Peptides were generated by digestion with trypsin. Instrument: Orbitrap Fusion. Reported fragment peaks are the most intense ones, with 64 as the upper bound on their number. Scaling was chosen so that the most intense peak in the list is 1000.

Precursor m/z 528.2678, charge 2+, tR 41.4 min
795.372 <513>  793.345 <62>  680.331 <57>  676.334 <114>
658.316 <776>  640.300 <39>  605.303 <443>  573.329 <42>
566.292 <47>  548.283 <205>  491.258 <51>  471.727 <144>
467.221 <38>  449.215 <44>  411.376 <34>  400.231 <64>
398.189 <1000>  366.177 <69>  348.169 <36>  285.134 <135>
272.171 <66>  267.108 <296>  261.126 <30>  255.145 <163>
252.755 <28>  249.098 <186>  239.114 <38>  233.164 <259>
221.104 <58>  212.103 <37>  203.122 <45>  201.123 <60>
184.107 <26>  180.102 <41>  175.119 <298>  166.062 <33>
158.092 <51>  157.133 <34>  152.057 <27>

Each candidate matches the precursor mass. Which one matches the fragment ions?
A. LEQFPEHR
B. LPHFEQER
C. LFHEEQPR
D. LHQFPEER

C = LFHEEQPR. Counting the matched b and y ions gives 2 for A, 2 for B, 7 for C and 2 for D.

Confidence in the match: confident
Fragment ions: 175.119 (y1) | 272.171 (y2) | 400.231 (y3) | 658.316 (y5) | 795.372 (y6) | 398.189 (y6++) | 471.727 (y7++) | 158.092 (y1-NH3) | 255.145 (y2-NH3) | 640.300 (y5-H2O) | 233.164 (a2) | 239.114 (int. HE-CO) | 249.098 (int. HE-H2O) | 267.108 (int. HE) | 285.134 (int. FH)